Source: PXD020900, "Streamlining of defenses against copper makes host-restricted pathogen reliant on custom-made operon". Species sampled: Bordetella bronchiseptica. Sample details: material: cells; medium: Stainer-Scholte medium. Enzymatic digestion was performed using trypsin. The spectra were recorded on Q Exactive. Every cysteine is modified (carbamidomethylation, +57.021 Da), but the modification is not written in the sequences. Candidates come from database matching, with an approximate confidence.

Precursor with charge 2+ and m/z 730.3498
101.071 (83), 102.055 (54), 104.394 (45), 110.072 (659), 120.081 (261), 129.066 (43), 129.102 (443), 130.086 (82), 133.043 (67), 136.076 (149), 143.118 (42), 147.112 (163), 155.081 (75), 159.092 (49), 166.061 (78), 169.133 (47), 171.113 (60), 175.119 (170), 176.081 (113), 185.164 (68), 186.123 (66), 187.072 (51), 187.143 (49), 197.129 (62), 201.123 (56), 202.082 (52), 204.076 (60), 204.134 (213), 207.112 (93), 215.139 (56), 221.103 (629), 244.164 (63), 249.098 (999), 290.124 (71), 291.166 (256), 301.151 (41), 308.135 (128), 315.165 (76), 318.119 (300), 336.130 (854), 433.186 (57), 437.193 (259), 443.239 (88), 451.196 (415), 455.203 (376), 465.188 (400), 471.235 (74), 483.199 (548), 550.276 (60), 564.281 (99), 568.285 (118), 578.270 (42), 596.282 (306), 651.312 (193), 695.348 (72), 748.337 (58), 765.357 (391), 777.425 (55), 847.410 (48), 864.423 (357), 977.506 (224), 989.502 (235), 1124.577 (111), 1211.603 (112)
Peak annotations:
- 147.112: y1+ +K
- 204.134: y2+ +G
- 291.166: y3+ +S
- 451.196: y4+ +C
- 564.281: y5+ +L
- 651.312: y6+ +S
- 765.357: y7+ +N
- 864.423: y8+ +V
- 977.506: y9+ +L
- 1124.577: y10+ +F
- 1211.603: y11+ +S
- 249.098: b2+ +(-17.03)-QH
- 336.130: b3+ +S
- 483.199: b4+ +F
- 596.282: b5+ +L
- 695.348: b6+ +V
- 129.102: y1-H2O+
- 130.086: y1-NH3+
- 186.123: y2-H2O+
- 433.186: y4-H2O+
- 318.119: b3-H2O+
- 465.188: b4-H2O+
- 578.270: b5-H2O+
- 221.103: a2+
- 308.135: a3+
- 455.203: a4+
- 201.123: int(SL)
- 202.082: int(NS)
- 301.151: int(VNS)
- 315.165: int(NSL)
- 101.071: imm Q
- 110.072: imm H
- 120.081: imm F
- 133.043: imm C(cam)
Top candidate: (-17.03)-QHSFLVNSLCSGK 99%
Mods: cyclisation to pyroglutamate on the N-terminus; Chemical formula: C63H98N18O20S; Theoretical neutral mass: 1458.6925 Da; Precursor mass error: -5.1 ppm; Bond coverage: 11 of 12; Protein match: 3-hydroxyisobutyryl-CoA hydrolase (BB2631, A0A0H3LVT2); Location: 255-267; Organism: Bordetella bronchiseptica; Residues whose order the peaks leave open: Q1-H2
Likely also present: YGLHPDEAAAFIR [z=2] - y1+ 175.119, b4+ 471.235, b5+ 568.285, y7+ 777.425, y9+ 989.502